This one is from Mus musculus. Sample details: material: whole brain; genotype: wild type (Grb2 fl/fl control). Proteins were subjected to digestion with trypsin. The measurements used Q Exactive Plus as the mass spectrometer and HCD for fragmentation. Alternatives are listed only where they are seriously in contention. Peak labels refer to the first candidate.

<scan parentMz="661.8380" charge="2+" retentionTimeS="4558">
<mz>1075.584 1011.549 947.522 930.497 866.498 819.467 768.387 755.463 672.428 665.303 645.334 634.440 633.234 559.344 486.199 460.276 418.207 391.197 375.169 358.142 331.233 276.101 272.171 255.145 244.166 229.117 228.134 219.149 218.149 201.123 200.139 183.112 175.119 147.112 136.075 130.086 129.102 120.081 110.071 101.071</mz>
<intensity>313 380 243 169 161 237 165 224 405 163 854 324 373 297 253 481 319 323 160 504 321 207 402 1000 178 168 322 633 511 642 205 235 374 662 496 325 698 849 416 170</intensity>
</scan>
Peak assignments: Imm-Q 101.071, y1-H2O 129.102, y1-NH3 130.086, y1 147.112, y2-H2O 200.139, a2 201.123, y2 218.149, b2 229.117, y3 331.233, b3-H2O 358.142, internal-VM[+15.9949]Q 375.169, y4 460.276, b4-H2O 486.199, y5 559.344, b5-H2O 633.234, y6 672.428, y7-CH4SO 755.463, y7 819.467, y8-NH3 930.497, y8 947.522
Putative IDs:
* EVM[+15.9949]QM[+15.9949]LVELAK	almost certain, 99%
Modified residues: oxidation on M3 and oxidation on M5; Calculated mass: 1321.6622 Da; Error: -0.5 ppm; Backbone bonds with an ion: 9 of 10; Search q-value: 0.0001